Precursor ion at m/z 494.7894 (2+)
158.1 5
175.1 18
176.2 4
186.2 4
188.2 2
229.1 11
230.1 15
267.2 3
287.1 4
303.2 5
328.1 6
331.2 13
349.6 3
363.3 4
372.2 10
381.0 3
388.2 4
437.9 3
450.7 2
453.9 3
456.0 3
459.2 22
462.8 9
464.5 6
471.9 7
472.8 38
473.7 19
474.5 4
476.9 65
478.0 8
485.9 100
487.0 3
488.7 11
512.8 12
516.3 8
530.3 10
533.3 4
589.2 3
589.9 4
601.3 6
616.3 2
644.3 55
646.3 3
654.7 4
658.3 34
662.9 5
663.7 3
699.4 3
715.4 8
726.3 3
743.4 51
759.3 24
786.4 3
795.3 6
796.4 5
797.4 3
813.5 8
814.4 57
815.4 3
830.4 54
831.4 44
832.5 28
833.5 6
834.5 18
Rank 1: (+229.16)-TGAGQVAR, high, 99%
Mods: a TMT 6/10/11-plex tag on the N-terminus
Monoisotopic mass: 987.5664 Da
Mass error: -2.2 ppm
Source protein: DDRGK domain-containing protein 1 (Ddrgk1, D3ZAS9)
Location: 67-74
Measured neutral mass: 987.564 Da
Ion assignments:
158.1 5 y1-17
175.1 18 y1
176.2 4 unassigned
186.2 4 unassigned
188.2 2 unassigned
229.1 11 y2-17
230.1 15 unassigned
267.2 3 unassigned
287.1 4 unassigned
303.2 5 a1
328.1 6 unassigned
331.2 13 b1
349.6 3 unassigned
363.3 4 unassigned
372.2 10 unassigned
381.0 3 unassigned
388.2 4 b2
437.9 3 unassigned
450.7 2 unassigned
453.9 3 unassigned
456.0 3 unassigned
459.2 22 b3
462.8 9 unassigned
464.5 6 unassigned
471.9 7 unassigned
472.8 38 unassigned
473.7 19 unassigned
474.5 4 unassigned
476.9 65 unassigned
478.0 8 unassigned
485.9 100 prec-18(2+)
487.0 3 unassigned
488.7 11 unassigned
512.8 12 unassigned
516.3 8 b4
530.3 10 y5
533.3 4 unassigned
589.2 3 unassigned
589.9 4 unassigned
601.3 6 y6
616.3 2 a5
644.3 55 b5
646.3 3 unassigned
654.7 4 unassigned
658.3 34 y7
662.9 5 unassigned
663.7 3 unassigned
699.4 3 unassigned
715.4 8 a6
726.3 3 b6-17
743.4 51 b6
759.3 24 unassigned
786.4 3 a7
795.3 6 unassigned
796.4 5 unassigned
797.4 3 unassigned
813.5 8 unassigned
814.4 57 b7
815.4 3 b7 iso1
830.4 54 unassigned
831.4 44 unassigned
832.5 28 unassigned
833.5 6 unassigned
834.5 18 unassigned

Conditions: Biological source: Rattus norvegicus. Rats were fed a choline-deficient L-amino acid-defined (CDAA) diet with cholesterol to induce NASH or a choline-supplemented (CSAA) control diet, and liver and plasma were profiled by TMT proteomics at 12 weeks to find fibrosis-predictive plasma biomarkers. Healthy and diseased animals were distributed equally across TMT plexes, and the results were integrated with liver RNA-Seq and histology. Digestion: trypsin. Fragmentation was carried out by CID, with Orbitrap Fusion Lumos as the instrument. Low-resolution MS/MS; allow 0.5 m/z on fragment masses.